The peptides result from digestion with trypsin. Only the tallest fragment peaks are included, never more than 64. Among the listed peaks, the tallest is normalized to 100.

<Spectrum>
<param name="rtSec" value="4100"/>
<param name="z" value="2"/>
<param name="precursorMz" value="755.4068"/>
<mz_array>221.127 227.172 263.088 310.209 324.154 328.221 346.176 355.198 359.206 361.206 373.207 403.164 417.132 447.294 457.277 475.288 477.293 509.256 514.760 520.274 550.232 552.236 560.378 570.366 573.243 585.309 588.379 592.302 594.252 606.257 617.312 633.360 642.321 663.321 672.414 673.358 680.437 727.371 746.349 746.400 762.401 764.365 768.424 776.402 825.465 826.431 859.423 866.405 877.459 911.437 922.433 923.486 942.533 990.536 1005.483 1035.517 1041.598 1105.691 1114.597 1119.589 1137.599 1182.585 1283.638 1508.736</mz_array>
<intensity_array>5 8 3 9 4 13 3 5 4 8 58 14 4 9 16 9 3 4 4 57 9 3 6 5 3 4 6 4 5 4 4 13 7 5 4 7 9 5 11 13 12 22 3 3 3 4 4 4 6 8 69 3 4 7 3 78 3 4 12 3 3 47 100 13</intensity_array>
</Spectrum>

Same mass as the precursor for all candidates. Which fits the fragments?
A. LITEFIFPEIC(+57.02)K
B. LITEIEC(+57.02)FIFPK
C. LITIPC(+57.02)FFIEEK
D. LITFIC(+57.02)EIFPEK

Option D. Matching the b and y ions to the spectrum gives 5 for A, 7 for B, 5 for C and 16 for D.

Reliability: secure
Peaks accounted for:
227.17,b2
310.21,b3-H2O
328.22,b3
355.20,y3-H2O
373.21,y3
403.16,int(IC(+57.02)E)
447.29,a4
457.28,b4-H2O
475.29,b4
509.26,y8-H2O++
520.27,y4
550.23,int(FIC(+57.02)E)
560.38,a5
570.37,b5-H2O
588.38,b5
633.36,y5
642.32,y10++
746.40,prec-H2O++
762.40,y6
859.42,b7-H2O
877.46,b7
922.43,y7
990.54,b8
1035.52,y8
1119.59,b9-H2O
1137.60,b9
1182.59,y9
1283.64,y10